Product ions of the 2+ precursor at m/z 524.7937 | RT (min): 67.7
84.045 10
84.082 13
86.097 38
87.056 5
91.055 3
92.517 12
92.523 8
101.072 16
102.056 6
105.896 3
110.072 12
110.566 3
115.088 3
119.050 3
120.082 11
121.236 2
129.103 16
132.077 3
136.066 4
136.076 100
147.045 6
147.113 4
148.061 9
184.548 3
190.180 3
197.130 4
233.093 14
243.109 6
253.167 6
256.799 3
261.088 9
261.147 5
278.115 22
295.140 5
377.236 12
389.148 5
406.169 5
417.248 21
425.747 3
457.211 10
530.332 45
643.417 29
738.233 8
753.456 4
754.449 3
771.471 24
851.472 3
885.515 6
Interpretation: YNQLLRIE
Conf.: uncertain, 50%
Not ruled out: YNQILRIE (uncertain, 50%)
The sequence fits with Ile and with Leu.
Measured neutral mass: 1047.573 Da
Fragment assignments under the best match:
| m/z | ion |
|---|---|
| 84.045 | immonium E-H2O |
| 86.097 | immonium L/I |
| 87.056 | immonium N |
| 101.072 | immonium Q |
| 102.056 | immonium E |
| 136.076 | immonium Y |
| 148.061 | y1 |
| 243.109 | internal NQ |
| 261.088 | b2-NH3 |
| 261.147 | y2 |
| 278.115 | b2 |
| 377.236 | y6-H2O²⁺ |
| 389.148 | b3-NH3 |
| 406.169 | b3 |
| 417.248 | y3 |
| 530.332 | y4 |
| 643.417 | y5 |
| 753.456 | y6-H2O |
| 754.449 | y6-NH3 |
| 771.471 | y6 |
| 885.515 | y7 |

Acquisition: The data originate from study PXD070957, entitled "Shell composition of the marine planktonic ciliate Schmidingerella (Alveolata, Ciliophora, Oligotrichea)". About 500–700 shells per sample digested in TEAB with proteinase K plus trypsin, proteinase K alone, or elastase; C18 tip cleanup; nanoUHPLC on an Aurora C18 column; Q Exactive HCD data-dependent acquisition at three scan ranges. The sample was digested using trypsin. These are HCD spectra acquired on Q Exactive.